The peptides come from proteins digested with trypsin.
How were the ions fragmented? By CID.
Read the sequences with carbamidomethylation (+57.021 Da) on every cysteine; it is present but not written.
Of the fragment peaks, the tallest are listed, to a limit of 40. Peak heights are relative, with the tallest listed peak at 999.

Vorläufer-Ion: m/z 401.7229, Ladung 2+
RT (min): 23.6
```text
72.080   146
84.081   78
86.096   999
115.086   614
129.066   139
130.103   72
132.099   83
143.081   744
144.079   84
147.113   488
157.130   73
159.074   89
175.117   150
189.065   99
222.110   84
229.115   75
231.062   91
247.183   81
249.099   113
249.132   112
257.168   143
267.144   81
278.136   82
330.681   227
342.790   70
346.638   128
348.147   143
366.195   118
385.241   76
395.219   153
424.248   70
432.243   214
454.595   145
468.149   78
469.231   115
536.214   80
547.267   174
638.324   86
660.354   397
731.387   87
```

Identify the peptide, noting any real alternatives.
AALDDAVK - 90%

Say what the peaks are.
72.080 imm(V), 84.081 imm(K-NH3), 86.096 imm(L/I), 115.086 a2, 143.081 b2, 147.113 y1, 229.115 LD internal, 231.062 DD internal, 330.681 y6++, 366.195 y7++, 432.243 y4, 547.267 y5, 638.324 b7-H2O, 660.354 y6, 731.387 y7

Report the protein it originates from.
Acyl-CoA dehydrogenase (acd, I3R3Q8), residues 257 to 264.

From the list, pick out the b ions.
b2.

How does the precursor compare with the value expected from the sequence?
The theoretical m/z is 401.7189, which gives an error of +10.0 ppm.

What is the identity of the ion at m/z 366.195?
Ion y7++ is the peak at m/z 366.195: the last 7 residues (ALDDAVK), charge 2+.